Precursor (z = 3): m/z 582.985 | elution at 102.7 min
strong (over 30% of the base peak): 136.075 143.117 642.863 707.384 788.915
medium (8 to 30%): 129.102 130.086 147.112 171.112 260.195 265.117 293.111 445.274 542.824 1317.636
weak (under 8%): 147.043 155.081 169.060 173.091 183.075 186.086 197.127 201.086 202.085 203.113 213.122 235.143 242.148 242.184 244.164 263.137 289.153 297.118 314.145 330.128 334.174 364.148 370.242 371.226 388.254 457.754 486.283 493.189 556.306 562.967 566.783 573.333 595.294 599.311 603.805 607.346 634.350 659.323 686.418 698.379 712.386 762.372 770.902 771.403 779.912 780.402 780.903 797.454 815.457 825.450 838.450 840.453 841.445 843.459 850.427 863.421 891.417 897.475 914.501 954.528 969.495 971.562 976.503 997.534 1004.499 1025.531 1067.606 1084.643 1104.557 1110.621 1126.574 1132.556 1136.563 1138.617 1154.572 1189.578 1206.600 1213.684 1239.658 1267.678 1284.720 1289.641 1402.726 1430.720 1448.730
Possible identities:
- AVYEAELRELQGQIK	very high
Mods: none; Monoisotopic mass: 1745.9312 Da; Cleavages seen: 14 of 14; Stretches of unproven order: none
Identified fragments: 129.102 (y1-H2O); 130.086 (y1-NH3); 136.075 (imm(Y)); 143.117 (a2); 147.112 (y1); 171.112 (b2); 173.091 (internal EA-CO); 183.075 (internal EA-H2O); 186.086 (internal QG); 201.086 (internal EA); 235.143 (internal VY-CO); 242.148 (internal LQ); 242.184 (y2-H2O); 260.195 (y2); 263.137 (internal VY); 265.117 (internal YE-CO); 293.111 (internal YE); 314.145 (internal QGQ); 330.128 (internal EAE); 334.174 (b3); 364.148 (internal YEA); 370.242 (y3-H2O); 371.226 (y3-NH3); 388.254 (y3); 445.274 (y4); 486.283 (y8(2+)); 493.189 (internal YEAE); 542.824 (y9(2+)); 556.306 (y5-NH3); 573.333 (y5); 607.346 (y10(2+)); 634.350 (y11-NH3(2+)); 642.863 (y11(2+)); 686.418 (y6); 698.379 (y12-H2O(2+)); 707.384 (y12(2+)); 779.912 (y13-H2O(2+)); 780.402 (y13-NH3(2+)); 780.903 (y13-NH3(2+) iso1); 788.915 (y13(2+)); 797.454 (y7-H2O); 815.457 (y7); 838.450 (y14(2+)); 954.528 (y8-NH3); 971.562 (y8); 1067.606 (y9-NH3); 1084.643 (y9); 1213.684 (y10); 1284.720 (y11)

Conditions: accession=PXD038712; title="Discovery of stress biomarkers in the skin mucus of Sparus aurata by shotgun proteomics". The sample material stems from Sparus aurata. Sample details: material: skin mucus; treatment: hypoxia. Protease for the digest: trypsin. Acquired on Q Exactive.